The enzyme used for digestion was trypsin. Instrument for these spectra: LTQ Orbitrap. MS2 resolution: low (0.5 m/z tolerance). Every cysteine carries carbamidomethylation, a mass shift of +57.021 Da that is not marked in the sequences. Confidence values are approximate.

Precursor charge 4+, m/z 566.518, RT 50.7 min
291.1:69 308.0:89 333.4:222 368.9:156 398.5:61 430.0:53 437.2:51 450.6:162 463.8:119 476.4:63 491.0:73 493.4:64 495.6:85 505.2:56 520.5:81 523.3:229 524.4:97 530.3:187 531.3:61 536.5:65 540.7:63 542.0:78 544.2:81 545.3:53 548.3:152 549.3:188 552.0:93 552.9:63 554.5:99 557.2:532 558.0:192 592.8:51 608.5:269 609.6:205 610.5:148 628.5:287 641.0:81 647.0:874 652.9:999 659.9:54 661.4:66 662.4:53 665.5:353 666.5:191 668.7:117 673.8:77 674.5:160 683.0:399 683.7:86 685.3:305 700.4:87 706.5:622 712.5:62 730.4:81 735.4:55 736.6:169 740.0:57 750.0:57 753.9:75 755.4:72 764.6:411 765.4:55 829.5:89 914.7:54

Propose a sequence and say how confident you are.
FCEGTYHLAGPMYAGPLHNK (firm, 99%)

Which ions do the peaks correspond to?
398.5 y3, 608.5 y5, 665.5 y6, 333.4 y6^2+, 736.6 y7, 368.9 y7^2+, 450.6 y8^2+, 592.8 y11^2+, 628.5 y12^2+, 685.3 y13^2+, 557.2 y15^3+, 652.9 y18^3+, 308.0 b2, 437.2 b3, 683.0 b12^2+, 764.6 b13^2+, 668.7 b18^3+, 493.4 y4-H2O, 476.4 b4-H2O, 730.4 a6, 666.5 y6 isotope

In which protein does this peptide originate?
tRNA (guanine(26)-N(2))-dimethyltransferase, mitochondrial (TRM1, P15565), residues 372 to 391.

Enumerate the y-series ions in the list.
y3, y5, y6, y7, y8, y11, y12, y13, y15 and y18.

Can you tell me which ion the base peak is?
The ion y18^3+ gives the peak at m/z 652.9; it corresponds to the last 18 residues (EGTYHLAGPMYAGPLHNK), charge 3+.